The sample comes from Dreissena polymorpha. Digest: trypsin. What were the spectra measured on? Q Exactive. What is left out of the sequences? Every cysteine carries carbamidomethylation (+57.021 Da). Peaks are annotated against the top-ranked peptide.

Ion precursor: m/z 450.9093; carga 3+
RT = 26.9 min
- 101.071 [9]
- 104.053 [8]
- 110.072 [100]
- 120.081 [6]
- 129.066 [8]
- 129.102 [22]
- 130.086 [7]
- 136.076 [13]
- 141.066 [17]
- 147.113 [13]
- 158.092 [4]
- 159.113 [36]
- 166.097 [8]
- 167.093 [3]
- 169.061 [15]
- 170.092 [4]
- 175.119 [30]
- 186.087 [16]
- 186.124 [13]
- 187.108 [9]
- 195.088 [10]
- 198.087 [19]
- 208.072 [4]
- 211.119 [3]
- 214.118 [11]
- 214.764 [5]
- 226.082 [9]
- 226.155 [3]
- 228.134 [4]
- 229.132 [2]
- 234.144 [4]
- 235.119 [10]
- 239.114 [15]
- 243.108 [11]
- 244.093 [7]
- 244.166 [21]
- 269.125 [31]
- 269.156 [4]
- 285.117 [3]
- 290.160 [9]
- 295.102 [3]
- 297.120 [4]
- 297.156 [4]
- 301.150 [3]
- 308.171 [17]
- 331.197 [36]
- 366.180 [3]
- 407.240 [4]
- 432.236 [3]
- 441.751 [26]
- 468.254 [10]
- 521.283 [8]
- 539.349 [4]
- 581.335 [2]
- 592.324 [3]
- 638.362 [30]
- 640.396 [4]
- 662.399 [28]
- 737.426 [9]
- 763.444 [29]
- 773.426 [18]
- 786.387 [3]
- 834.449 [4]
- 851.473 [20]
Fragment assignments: {"147.113": "y1", "234.144": "y2", "331.197": "y3", "468.254": "y4", "581.335": "y5", "638.362": "y6", "737.426": "y7", "851.473": "y8", "186.087": "b2", "243.108": "b3", "129.102": "y1-H2O", "130.086": "y1-NH3", "834.449": "y8-NH3", "169.061": "b2-NH3", "226.082": "b3-NH3", "297.120": "b4-NH3", "158.092": "a2", "301.150": "int SVN", "308.171": "int GIH", "407.240": "int VGIH", "110.072": "H immonium"}
Suggested sequence: ANGASVNVGIHPSK, very strong
Modified residues: none
Elemental formula: C57H95N19O19
Calculated mass: 1349.7052 Da
Precursor mass error: +0.7 ppm
Explained intensity: 42%
From protein: KOW domain-containing protein (DPMN_166102, A0A9D4EW81)
Position in protein: 90-103
Organism: Dreissena polymorpha
Precursor neutral mass: 1349.706 Da
Order not fixed by the main ion series: A1-N2, A4-V6